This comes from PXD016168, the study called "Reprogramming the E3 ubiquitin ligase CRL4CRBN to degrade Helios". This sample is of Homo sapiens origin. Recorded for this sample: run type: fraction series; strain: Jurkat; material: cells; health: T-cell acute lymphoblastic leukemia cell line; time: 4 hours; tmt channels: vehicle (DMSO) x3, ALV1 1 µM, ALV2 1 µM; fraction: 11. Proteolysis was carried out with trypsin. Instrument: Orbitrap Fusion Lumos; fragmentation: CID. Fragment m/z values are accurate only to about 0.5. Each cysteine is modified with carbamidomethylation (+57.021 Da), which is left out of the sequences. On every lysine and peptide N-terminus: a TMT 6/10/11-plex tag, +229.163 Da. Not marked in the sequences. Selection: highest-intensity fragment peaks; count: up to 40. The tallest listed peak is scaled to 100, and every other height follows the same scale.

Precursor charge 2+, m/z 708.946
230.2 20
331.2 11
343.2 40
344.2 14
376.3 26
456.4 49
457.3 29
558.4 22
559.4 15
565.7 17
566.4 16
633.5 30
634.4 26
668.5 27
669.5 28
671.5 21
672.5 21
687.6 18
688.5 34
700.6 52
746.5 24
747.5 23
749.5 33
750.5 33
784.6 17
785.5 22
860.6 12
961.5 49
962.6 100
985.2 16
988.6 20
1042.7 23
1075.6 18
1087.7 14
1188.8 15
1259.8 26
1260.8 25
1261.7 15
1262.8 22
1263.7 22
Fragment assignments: [(376.3, "y1"), (633.5, "y4"), (746.5, "y5"), (331.2, "b1"), (558.4, "b3"), (671.5, "b4"), (784.6, "b5")]
Putative peptide: TVQILGAEK (secure, 99%)
Modifications: only the fixed ones
Formula: C58[13C]8H115N13[15N]2O18
Calculated monoisotopic mass: 1415.8754 Da
Matched intensity: 15%
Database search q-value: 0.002
Termini: one end was not made by the enzyme
Order not fixed by the main ion series: V2-Q3, G6-E8